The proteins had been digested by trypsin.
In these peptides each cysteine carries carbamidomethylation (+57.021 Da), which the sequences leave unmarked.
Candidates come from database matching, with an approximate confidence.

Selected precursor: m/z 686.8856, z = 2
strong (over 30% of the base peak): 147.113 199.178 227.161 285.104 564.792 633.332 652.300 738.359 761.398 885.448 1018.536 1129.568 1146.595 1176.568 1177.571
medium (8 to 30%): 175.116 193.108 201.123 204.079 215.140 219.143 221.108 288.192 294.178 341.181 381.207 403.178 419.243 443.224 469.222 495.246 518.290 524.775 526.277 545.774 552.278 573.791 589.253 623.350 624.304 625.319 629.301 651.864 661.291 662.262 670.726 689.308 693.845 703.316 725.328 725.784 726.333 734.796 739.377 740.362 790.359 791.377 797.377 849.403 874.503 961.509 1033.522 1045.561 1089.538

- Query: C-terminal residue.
  R = arginine.

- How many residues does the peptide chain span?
  Peptide length = 12 residues.

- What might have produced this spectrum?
  LIQGSLQDVMIR, probability 99%

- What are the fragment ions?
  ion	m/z
y1	175.12
a2	199.18
y6²⁺	381.21
y3	419.24
y10-H2O²⁺	564.79
y10²⁺	573.79
y5	633.33
y6	761.40
y8	961.51
y9	1018.54
y10-NH3	1129.57
y10	1146.60
Another precursor seems to contribute: HM(+15.99)LAGYTKEDGTFVSGFFDKNSFK (4+), giving y1 147.11, b2 285.10, b4 469.22, y5 623.35, b6 689.31, b7 790.36, y7 885.45, y9 1089.54, y10 1176.57